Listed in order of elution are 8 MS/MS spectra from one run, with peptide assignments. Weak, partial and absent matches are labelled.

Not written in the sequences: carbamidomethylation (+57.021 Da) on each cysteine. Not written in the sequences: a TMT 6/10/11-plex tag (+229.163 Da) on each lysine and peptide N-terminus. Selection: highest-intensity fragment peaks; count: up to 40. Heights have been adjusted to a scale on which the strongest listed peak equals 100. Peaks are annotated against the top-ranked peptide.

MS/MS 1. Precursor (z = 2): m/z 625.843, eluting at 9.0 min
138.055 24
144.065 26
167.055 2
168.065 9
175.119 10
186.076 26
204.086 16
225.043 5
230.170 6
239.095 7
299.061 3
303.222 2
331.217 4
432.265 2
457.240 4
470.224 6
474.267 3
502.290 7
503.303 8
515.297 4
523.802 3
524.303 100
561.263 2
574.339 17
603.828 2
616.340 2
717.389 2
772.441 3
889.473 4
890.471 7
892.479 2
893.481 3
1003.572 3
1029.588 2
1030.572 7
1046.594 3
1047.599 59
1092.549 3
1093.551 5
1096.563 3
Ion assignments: 175.12 is y1, 474.27 is y4, 616.34 is y6, 717.39 is y7, 331.22 is b1, 432.27 is b2, 503.30 is b3, 574.34 is b4, 772.44 is b6, 457.24 is y4-NH3, 303.22 is a1, 138.06 is ox HexNAc fragment, 144.07 is ox HexNAc fragment, 168.07 is ox HexNAc-2H2O, 186.08 is ox HexNAc-H2O, 204.09 is ox HexNAc, 524.30 is Y0++, 1047.60 is Y0, 230.17 is tag ion
Peptide matches:
- TTAAPTTR and O-linked sugar of composition HexNAc1 (+203.079 Da), position not fixed by the fragments - 0.90
Neutral mass: 1249.671 Da

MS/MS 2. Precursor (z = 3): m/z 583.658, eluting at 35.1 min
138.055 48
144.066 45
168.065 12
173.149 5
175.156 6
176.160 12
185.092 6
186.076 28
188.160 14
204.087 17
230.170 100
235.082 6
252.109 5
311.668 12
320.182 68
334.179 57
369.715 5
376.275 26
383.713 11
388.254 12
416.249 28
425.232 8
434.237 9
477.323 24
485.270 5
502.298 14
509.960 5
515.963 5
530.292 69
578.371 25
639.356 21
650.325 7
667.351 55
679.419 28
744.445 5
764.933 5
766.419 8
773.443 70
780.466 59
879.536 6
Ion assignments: 376.28 is y1, 477.32 is y2, 578.37 is y3, 679.42 is y4, 780.47 is y5, 879.54 is y6, 416.25 is b1, 530.29 is b2, 667.35 is b3, 334.18 is b3++, 766.42 is b4, 383.71 is b4++, 434.24 is b5++, 650.33 is b3-NH3, 425.23 is b5-H2O++, 388.25 is a1, 502.30 is a2, 639.36 is a3, 138.06 is ox HexNAc fragment, 144.07 is ox HexNAc fragment, 168.07 is ox HexNAc-2H2O, 186.08 is ox HexNAc-H2O, 204.09 is ox HexNAc, 515.96 is Y0+++, 773.44 is Y0++, 252.11 is int. NH, 230.17 is tag ion
Peptide matches:
- WNHVTTTTK with O-linked sugar of composition HexNAc1 (+203.079 Da) (unlocalised) - 0.90
Neutral mass: 1747.952 Da

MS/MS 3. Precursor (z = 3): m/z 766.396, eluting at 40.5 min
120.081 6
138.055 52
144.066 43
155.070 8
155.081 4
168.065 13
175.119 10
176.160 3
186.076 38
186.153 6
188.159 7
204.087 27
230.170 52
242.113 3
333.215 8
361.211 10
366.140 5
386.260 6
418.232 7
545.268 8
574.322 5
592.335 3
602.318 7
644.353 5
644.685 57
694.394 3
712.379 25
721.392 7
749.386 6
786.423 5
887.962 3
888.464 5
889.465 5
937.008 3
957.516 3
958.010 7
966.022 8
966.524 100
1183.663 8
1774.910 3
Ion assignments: 175.12 is y1, 545.27 is y5, 1183.66 is y9, 592.34 is y9++, 786.42 is y13++, 361.21 is b1, 418.23 is b2, 602.32 is b4, 749.39 is b5, 694.39 is b9++, 333.22 is a1, 574.32 is a4, 721.39 is a5, 138.06 is ox HexNAc fragment, 144.07 is ox HexNAc fragment, 168.07 is ox HexNAc-2H2O, 186.08 is ox HexNAc-H2O, 204.09 is ox HexNAc, 366.14 is ox HexHexNAc, 644.69 is Y0+++, 712.38 is Y1+++, 966.52 is Y0++, 155.08 is int. GP, 242.11 is int. GPS, 120.08 is immonium F, 230.17 is tag ion
Peptide matches:
- MGPSFPSPKPGSER + O-linked sugar of composition HexNAc1Hex1 (+365.132 Da) (site open) - 0.90
Neutral mass: 2296.166 Da

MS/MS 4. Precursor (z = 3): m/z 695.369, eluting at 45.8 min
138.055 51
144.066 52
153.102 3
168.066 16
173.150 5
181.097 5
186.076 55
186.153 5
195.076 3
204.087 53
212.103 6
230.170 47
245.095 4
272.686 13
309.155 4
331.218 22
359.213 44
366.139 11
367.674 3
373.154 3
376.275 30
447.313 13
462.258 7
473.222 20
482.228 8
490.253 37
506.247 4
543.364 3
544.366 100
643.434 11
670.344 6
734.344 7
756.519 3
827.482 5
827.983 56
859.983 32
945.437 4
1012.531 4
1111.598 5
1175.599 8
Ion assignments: 376.28 is y1, 447.31 is y2, 544.37 is y3, 272.69 is y3++, 643.43 is y4, 756.52 is y5, 359.21 is b1, 490.25 is b2, 734.34 is b4, 1175.60 is b8, 670.34 is b4-CH4SO, 945.44 is b6-H2O, 1012.53 is b7-CH4SO, 1111.60 is b8-CH4SO, 331.22 is a1, 462.26 is a2, 138.06 is ox HexNAc fragment, 144.07 is ox HexNAc fragment, 168.07 is ox HexNAc-2H2O, 186.08 is ox HexNAc-H2O, 204.09 is ox HexNAc, 366.14 is ox HexHexNAc, 859.98 is Y0++, 245.10 is int. PM[Oxidation], 373.15 is int. PM[Oxidation]Q, 230.17 is tag ion
Peptide matches:
- EMPM[Oxidation]QT[Glycan:O-HexNAc1Hex1]LVPAK - 0.90
Calculated monoisotopic mass: 2083.0834 Da
Bonds covered: 8 of 10
Neutral mass: 2083.085 Da

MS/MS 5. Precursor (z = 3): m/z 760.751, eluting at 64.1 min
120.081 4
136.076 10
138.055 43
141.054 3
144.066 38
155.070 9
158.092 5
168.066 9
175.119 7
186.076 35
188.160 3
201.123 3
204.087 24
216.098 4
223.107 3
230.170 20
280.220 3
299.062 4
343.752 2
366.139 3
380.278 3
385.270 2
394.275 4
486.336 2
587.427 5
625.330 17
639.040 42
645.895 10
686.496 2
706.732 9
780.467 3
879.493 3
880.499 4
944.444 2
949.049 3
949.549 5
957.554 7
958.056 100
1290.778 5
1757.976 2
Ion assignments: 175.12 is y1, 625.33 is y5, 944.44 is y8, 587.43 is b1, 686.50 is b2, 343.75 is b2++, 394.28 is b3++, 486.34 is b5++, 1290.78 is b8, 645.90 is b8++, 158.09 is y1-NH3, 385.27 is b3-H2O++, 780.47 is b11-H2O++, 138.06 is ox HexNAc fragment, 144.07 is ox HexNAc fragment, 168.07 is ox HexNAc-2H2O, 186.08 is ox HexNAc-H2O, 204.09 is ox HexNAc, 366.14 is ox HexHexNAc, 639.04 is Y0+++, 706.73 is Y1+++, 958.06 is Y0++, 201.12 is int. VT, 120.08 is immonium F, 136.08 is immonium Y, 230.17 is tag ion
Peptide matches:
- KVTIAGFDLSSYR, carrying O-linked sugar of composition HexNAc1Hex1 (+365.132 Da) at an undetermined site - 0.90
Neutral mass: 2279.231 Da

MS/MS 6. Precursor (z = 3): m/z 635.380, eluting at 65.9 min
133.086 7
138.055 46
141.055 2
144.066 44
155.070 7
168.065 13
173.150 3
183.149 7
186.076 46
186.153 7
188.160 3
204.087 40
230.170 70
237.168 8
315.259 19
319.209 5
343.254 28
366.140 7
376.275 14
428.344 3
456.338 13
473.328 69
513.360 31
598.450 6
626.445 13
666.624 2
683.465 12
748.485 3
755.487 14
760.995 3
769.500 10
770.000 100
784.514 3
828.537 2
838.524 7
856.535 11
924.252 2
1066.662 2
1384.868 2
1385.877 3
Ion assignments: 376.28 is y1, 473.33 is y2, 237.17 is y2++, 683.47 is y4, 784.51 is y5, 343.25 is b1, 456.34 is b2, 513.36 is b3, 626.45 is b4, 755.49 is b5, 856.54 is b6, 1066.66 is b8, 838.52 is b6-H2O, 315.26 is a1, 428.34 is a2, 598.45 is a4, 828.54 is a6, 138.06 is ox HexNAc fragment, 144.07 is ox HexNAc fragment, 168.07 is ox HexNAc-2H2O, 186.08 is ox HexNAc-H2O, 204.09 is ox HexNAc, 366.14 is ox HexHexNAc, 770.00 is Y0++, 230.17 is tag ion
Peptide matches:
- LLGIET[Glycan:O-HexNAc1Hex1]PLPK - 0.90
Calculated monoisotopic mass: 1903.1171 Da
Bonds covered: 8 of 9
Neutral mass: 1903.118 Da

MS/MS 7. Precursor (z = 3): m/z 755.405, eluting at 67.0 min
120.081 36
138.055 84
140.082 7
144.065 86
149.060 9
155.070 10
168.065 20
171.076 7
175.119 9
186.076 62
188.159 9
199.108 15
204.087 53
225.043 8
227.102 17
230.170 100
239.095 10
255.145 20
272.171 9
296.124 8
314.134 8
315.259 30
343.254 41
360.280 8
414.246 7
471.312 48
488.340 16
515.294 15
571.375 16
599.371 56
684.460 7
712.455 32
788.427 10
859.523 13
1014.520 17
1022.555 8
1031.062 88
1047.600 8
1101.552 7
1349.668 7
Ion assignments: 175.12 is y1, 272.17 is y2, 414.25 is y4, 515.29 is y5, 788.43 is y8, 1014.52 is y10, 1101.55 is y11, 1349.67 is y13, 343.25 is b1, 471.31 is b2, 599.37 is b3, 712.46 is b4, 859.52 is b5, 1047.60 is b7, 255.15 is y2-NH3, 315.26 is a1, 571.38 is a3, 684.46 is a4, 138.06 is ox HexNAc fragment, 144.07 is ox HexNAc fragment, 168.07 is ox HexNAc-2H2O, 186.08 is ox HexNAc-H2O, 204.09 is ox HexNAc, 1031.06 is Y0++, 199.11 is int. PE-CO, 227.10 is int. PE, 296.12 is int. SPE-H2O, 314.13 is int. SPE, 120.08 is immonium F, 230.17 is tag ion
Peptide matches:
- IQQLFTSPESSVTAAPR, carrying O-linked sugar of composition HexNAc1 (+203.079 Da) at an undetermined site - 0.90
Neutral mass: 2263.193 Da

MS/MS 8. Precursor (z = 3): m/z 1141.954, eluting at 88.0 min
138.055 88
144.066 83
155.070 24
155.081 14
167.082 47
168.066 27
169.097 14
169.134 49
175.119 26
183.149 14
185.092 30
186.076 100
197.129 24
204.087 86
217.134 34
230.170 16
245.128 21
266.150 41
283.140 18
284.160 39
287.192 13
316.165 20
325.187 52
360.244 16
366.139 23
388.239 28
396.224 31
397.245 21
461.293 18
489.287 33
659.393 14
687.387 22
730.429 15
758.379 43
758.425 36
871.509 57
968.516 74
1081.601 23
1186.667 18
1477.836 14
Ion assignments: none
Peptide matches: no reliable match
Neutral mass: 3422.840 Da

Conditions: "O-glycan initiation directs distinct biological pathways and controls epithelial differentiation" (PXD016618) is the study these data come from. The analysed material came from Homo sapiens. Sample details: run type: fraction series; strain: HaCaT; material: keratinocyte cell line; extract: Jacalin lectin enriched desialylated O-glycopeptides; method: TMT10plex, Orbitrap Fusion, HCD/ETD; mixed conditions: wild type, GALNT1 knockout, GALNT2 knockout, GALNT3 knockout (three clones each); fraction: high pH fraction 7. Proteolytic enzyme: trypsin.